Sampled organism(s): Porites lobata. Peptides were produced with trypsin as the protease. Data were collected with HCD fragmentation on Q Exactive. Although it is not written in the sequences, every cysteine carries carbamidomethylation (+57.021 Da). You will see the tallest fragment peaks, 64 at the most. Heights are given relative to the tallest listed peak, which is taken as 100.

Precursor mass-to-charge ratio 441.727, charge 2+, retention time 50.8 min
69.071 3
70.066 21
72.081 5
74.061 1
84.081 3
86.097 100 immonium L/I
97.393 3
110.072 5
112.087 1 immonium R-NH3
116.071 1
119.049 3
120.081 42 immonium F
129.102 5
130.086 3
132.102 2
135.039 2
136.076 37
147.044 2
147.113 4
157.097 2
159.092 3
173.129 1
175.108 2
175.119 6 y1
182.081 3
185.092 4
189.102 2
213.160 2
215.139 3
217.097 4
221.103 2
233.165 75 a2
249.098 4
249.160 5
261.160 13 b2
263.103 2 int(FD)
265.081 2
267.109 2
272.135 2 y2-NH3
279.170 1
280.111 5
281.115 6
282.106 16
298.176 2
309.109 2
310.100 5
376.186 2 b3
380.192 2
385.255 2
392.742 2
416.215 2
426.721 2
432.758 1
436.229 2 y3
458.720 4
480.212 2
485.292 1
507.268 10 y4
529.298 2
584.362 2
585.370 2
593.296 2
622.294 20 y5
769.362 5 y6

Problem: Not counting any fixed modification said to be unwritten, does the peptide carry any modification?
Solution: No reportable modification.

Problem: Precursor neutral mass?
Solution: Subtract 1.00728 from the m/z and multiply the result by 2: 881.439 Da.

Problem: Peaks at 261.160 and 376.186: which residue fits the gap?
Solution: The residue matching the gap of 115.026 is aspartate (D), residue mass 115.027.

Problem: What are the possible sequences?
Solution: IFDAFNR (highly likely, 95%)

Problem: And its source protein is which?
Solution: N-acetylneuraminate lyase (PLOB_00006077, A0ABN8QKZ7), residues 223 to 229.

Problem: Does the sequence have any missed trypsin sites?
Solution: No missed sites.

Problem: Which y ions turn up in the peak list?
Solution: y1, y3, y4, y5 and y6.